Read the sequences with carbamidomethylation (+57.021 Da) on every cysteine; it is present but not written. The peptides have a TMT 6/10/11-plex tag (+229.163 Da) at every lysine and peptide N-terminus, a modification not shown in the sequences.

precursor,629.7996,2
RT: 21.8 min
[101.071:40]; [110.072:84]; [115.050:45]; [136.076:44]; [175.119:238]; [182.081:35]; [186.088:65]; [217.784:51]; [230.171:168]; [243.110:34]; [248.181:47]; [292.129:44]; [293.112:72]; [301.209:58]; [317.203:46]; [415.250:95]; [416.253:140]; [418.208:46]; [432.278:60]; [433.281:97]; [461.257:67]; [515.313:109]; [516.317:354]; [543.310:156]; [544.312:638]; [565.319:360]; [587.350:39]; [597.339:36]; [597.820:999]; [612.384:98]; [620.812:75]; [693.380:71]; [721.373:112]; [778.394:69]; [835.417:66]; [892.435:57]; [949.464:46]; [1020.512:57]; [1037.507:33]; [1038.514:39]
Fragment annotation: y1 +Y = 182.081, b1 +S = 317.203, b3 +SG = 461.257, b5 +PY = 721.373, b6 +G = 778.394, b7 +G = 835.417, b8 +G = 892.435, b9 +G = 949.464, y2-H2O = 292.129, y2-NH3 = 293.112, a5 = 693.380, imm Q = 101.071, imm Y = 136.076, whole tag = 230.171
Matches:
1. SSGPYGGGGQY (prob. 90%)
Modifications: only the fixed ones
Precursor mass error: +1.4 ppm
Cleavages seen: 8 of 10
Source protein: Heterogeneous nuclear ribonucleoprotein A1 (Hnrnpa1, P04256)
Location: 285-295
Observed mass: 1257.585 Da
Order taken from the database: S2-G3, P4-Y5

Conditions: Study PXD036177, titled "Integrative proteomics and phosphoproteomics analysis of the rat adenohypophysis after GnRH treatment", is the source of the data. Sampled organism(s): Rattus norvegicus. Sample details: material: adenohypophysis; multiplexed conditions: negative control and GnRH (gonadorelin) treated. Digestion: trypsin. Acquisition details: instrument Q Exactive HF, fragmentation HCD.